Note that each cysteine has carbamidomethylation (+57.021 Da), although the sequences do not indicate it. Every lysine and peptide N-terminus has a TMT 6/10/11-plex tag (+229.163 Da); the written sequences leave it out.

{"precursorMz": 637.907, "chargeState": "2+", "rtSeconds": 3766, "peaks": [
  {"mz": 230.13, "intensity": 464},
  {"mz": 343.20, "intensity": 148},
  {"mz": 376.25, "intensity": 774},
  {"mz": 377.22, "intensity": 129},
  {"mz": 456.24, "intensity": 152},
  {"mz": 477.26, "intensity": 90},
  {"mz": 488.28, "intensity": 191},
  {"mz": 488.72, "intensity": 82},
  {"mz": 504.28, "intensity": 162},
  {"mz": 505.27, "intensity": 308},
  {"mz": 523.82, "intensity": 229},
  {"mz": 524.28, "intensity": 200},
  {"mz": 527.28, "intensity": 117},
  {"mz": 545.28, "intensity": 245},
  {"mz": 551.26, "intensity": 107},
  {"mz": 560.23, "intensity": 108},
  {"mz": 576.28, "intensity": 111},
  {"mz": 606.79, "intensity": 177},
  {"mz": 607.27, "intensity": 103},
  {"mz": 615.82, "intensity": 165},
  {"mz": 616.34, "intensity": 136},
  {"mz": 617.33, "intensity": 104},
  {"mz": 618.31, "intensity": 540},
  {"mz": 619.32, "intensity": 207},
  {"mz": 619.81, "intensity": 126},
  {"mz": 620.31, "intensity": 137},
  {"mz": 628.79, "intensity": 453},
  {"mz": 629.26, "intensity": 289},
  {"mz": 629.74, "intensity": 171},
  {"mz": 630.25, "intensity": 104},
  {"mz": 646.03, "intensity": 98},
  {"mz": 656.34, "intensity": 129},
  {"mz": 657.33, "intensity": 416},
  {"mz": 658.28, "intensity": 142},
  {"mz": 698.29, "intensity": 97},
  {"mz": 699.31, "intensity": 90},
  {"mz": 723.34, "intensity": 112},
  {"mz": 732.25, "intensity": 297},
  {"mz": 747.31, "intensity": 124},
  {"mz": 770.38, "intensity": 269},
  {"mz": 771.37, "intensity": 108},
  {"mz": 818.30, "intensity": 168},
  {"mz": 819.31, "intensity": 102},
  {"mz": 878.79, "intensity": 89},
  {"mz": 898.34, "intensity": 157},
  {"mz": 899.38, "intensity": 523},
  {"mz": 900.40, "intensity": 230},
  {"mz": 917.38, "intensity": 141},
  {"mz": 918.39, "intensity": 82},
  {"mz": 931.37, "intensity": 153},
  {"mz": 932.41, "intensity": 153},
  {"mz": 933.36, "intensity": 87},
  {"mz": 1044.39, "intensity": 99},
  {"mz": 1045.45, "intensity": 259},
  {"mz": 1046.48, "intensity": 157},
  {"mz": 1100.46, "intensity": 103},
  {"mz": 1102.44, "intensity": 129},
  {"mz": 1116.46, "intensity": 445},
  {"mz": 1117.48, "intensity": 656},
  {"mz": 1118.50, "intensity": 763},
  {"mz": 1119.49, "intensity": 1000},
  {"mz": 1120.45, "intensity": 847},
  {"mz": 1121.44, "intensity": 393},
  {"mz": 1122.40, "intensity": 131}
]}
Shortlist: {"LLSNIEK": 0.85, "IISNIEK": 0.10}
The I/L forms fit the peaks equally well.
Modified residues: only the fixed ones
Formula: C52[13C]8H105N11[15N]2O16
Calculated monoisotopic mass: 1273.8011 Da
Backbone bonds with an ion: 6 of 6
Measured neutral mass: 1273.799 Da
Annotation (best match):
343.20  b_1
376.25  y_1
377.22  y_1 13C
456.24  b_2
505.27  y_2
618.31  y_3
619.32  y_3 13C
628.79  prec-H2O²⁺
657.33  b_4
658.28  b_4 13C
732.25  y_4
770.38  b_5
771.37  b_5 13C
899.38  b_6
900.40  b_6 13C
932.41  y_6
933.36  y_6 13C

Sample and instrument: Organisms in this study: Homo sapiens and Bos taurus. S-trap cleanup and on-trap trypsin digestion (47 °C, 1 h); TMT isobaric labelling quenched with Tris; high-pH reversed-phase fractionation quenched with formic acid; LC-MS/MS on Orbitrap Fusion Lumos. The protease here was trypsin. Instrument = Orbitrap Fusion Lumos; fragmentation = CID. Fragments were measured at unit resolution, so match them within 0.5 m/z.